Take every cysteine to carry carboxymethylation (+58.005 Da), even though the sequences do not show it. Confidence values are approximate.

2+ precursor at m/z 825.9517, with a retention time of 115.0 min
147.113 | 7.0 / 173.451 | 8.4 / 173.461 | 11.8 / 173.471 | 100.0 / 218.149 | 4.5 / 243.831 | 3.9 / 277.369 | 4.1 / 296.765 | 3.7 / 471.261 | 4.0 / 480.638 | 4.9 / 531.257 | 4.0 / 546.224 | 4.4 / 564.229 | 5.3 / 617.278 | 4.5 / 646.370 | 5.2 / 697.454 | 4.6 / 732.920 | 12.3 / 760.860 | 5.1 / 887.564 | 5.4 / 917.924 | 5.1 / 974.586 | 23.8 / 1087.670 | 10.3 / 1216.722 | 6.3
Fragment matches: 147.113: y1, 218.149: y2, 646.370: y6, 887.564: y8, 974.586: y9, 1087.670: y10, 1216.722: y11, 732.920: y13(2+), 564.229: b5, 546.224: b5-H2O
Top hit: ADFTEISKIVTDLAK - very strong, 99%
Chemical formula: C74H123N17O25 | Calculated mass: 1649.8876 Da | Explained intensity: 34% | Cleavages seen: 8 of 14 | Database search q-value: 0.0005 | Precursor neutral mass: 1649.889 Da | Order not fixed by the main ion series: A1-D2, F3-T4, K8-I9, V10-L13

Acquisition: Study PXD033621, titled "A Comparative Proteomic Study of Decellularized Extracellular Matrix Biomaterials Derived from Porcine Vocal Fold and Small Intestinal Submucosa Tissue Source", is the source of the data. The sample derives from Sus scrofa. Experimental condition: material: small intestinal submucosa; treatment: decellularized (commercial). Protease: trypsin. Measured on Orbitrap Fusion.